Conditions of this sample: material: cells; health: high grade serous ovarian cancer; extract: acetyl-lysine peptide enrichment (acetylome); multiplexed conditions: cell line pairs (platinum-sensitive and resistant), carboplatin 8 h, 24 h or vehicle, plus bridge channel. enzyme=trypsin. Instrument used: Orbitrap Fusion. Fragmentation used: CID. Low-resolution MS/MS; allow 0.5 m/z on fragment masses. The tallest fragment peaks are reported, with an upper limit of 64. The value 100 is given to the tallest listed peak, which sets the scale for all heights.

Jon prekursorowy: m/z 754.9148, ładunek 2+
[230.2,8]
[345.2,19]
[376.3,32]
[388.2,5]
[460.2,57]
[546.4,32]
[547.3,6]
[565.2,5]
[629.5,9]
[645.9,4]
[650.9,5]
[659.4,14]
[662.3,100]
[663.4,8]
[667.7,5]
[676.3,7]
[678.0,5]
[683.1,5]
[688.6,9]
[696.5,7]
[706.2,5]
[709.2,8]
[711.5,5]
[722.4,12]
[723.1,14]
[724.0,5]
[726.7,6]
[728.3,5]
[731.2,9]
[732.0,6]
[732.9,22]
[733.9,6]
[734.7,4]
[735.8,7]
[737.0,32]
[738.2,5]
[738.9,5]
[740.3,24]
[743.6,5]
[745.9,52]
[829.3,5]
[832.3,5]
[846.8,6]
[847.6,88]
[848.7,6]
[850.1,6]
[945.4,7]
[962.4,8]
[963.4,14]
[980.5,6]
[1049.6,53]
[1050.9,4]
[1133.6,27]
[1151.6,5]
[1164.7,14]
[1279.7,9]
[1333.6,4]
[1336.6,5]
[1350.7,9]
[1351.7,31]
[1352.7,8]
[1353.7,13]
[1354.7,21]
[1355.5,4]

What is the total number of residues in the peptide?
It has 9 residues.

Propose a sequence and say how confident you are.
(+229.16)-DDSDSTLK(+42.01)K(+229.16) (prob. 99%)

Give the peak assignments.
y1 = 376.3 | y2 = 546.4 | y3 = 659.4 | y5 = 847.6 | y6 = 962.4 | y7 = 1049.6 | y8 = 1164.7 | b1 = 345.2 | b2 = 460.2 | b4 = 662.3 | b7 = 963.4 | b8 = 1133.6 | y4-NH3 = 743.6 | b5-H2O = 731.2 | b6-H2O = 832.3 | b7-H2O = 945.4 | p-H2O(2+) = 745.9 | b4+i = 663.4 | y5+i = 848.7

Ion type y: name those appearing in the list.
y1, y2, y3, y5, y6, y7 and y8.